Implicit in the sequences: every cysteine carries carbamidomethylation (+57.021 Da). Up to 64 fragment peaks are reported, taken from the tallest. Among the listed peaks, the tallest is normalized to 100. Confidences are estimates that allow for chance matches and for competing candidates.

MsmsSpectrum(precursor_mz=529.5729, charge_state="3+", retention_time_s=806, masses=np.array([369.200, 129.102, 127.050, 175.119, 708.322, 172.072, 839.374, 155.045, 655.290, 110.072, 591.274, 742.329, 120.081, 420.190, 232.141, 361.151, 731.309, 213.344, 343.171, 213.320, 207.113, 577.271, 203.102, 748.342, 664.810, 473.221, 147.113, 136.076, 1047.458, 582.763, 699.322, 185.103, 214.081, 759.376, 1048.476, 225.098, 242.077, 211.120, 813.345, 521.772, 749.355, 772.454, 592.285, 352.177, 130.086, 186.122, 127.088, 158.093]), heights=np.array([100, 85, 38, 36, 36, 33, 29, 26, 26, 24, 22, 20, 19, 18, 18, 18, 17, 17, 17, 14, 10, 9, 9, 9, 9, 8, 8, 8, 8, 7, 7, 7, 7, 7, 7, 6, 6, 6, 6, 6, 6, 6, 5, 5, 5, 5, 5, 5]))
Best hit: GNSFARDPSGNDHGR
Match confidence: confident, 99%
Other possibilities: nothing close
Theoretical neutral mass: 1585.6982 Da
Error: -0.8 ppm
Explained intensity: 61%
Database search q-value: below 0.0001
Protein match: GH16 domain-containing protein (DPMN_188878, A0A9D4DRI8)
Interpreted peaks:
mz,ion
175.119,y1
232.141,y2
369.200,y3
185.103,y3^2
655.290,y6
742.329,y7
839.374,y8
420.190,y8^2
591.274,y11^2
664.810,y12^2
708.322,y13^2
172.072,b2
748.342,b7
158.093,y1-17
352.177,y3-17
582.763,y11-17^2
699.322,y13-18^2
155.045,b2-17
242.077,b3-17
731.309,b7-17
343.171,internal ARD
110.072,immonium H
120.081,immonium F

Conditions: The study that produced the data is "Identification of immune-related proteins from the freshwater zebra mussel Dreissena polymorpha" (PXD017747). This sample is of Dreissena polymorpha origin. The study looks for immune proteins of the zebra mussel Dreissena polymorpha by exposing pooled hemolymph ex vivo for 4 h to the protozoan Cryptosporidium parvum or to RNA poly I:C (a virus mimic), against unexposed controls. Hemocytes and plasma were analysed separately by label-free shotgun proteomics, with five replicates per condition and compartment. The peptides come from proteins digested with trypsin. Recorded on Q Exactive HF.